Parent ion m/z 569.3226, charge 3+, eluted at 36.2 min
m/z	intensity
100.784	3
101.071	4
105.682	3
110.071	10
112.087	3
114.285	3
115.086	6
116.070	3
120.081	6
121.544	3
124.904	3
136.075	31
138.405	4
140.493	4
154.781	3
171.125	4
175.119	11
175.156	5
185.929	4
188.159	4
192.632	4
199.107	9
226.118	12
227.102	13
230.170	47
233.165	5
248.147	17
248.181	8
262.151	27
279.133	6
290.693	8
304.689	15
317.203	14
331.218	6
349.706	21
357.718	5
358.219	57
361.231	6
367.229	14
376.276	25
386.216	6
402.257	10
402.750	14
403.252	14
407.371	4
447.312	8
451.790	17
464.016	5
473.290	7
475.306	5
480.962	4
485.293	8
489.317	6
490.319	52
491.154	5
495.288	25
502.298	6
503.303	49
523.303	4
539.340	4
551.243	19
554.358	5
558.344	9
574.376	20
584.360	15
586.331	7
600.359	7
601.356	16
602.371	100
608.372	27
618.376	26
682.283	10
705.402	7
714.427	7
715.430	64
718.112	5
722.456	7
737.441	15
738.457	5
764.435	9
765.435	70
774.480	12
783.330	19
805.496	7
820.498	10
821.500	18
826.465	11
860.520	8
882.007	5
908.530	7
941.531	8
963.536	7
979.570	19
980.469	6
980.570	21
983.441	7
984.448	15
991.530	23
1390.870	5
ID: [TMT6plex]-TATVYPEPQNK[TMT6plex]
Assignment confidence: 0.99
Chemical formula: C71[13C]8H126N16[15N]2O23
Calculated mass: 1704.9452 Da
Precursor error: +0.4 ppm
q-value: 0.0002
Protein: Malic enzyme (ME1, A0ABI7X4M8)
Location: 538-548
Species: Felis catus
Measured neutral mass: 1704.946 Da
Residues whose order the peaks leave open: P6-E7
Interpreted peaks:
ion	m/z
b4	602.371
b5	765.435
y4	715.430
y4²⁺	358.219
y2	490.319
b3	503.303
intact tag	230.170
Imm-Y	136.075
y3	618.376
y1	376.276
b7	991.530
y4-NH3²⁺	349.706
a4	574.376
y3-NH3	601.356
a5	737.441
b4-H2O	584.360
int PE	227.102
int PQ	226.118
y5-H2O	826.465
b2	402.257
int PE-CO	199.107
y6	941.531
b3-H2O	485.293
y2-NH3	473.290
a7	963.536
b1	331.218
a3	475.306
Imm-Q	101.071

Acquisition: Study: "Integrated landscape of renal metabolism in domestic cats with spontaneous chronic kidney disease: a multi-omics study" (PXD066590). Sample origin: Felis catus. Recorded for this sample: material: kidney medulla. Proteolytic enzyme: trypsin. Note that the instrument was Orbitrap Fusion Lumos.